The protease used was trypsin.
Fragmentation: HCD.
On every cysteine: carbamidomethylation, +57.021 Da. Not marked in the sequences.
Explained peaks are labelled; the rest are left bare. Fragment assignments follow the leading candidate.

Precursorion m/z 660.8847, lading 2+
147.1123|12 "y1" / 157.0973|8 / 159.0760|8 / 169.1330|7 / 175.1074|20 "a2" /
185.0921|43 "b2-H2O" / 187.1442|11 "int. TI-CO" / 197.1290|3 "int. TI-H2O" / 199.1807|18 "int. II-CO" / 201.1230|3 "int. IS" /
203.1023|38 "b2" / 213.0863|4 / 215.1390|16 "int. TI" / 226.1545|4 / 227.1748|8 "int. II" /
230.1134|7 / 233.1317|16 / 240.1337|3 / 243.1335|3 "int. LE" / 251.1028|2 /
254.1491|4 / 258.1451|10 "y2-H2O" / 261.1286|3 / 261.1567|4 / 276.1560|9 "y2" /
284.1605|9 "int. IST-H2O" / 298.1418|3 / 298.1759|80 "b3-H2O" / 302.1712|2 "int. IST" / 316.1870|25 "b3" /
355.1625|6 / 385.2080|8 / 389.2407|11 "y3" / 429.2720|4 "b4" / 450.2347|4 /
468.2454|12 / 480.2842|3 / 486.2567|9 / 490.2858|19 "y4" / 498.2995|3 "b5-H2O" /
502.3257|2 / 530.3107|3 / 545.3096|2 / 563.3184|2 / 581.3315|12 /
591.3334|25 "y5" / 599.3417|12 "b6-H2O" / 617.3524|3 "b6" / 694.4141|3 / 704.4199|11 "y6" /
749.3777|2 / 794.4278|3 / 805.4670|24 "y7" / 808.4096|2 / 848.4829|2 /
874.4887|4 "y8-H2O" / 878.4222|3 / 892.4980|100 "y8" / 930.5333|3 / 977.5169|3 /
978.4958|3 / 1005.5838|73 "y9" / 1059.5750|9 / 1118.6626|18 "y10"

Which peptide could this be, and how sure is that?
{"TTIISTITTLEK": "99%"}

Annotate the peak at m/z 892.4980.
The peak at m/z 892.4980 is the ion y8, which here means the last 8 residues (STITTLEK), charge 1+.

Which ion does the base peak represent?
The peak at m/z 892.4980 comes from y8, that is, the last 8 residues (STITTLEK), charge 1+.

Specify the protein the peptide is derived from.
ATPase (B9G79_08515, A0A1Z3N801, Bdellovibrio bacteriovorus), residues 46 to 57.

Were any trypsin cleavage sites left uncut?
Missed sites: 0.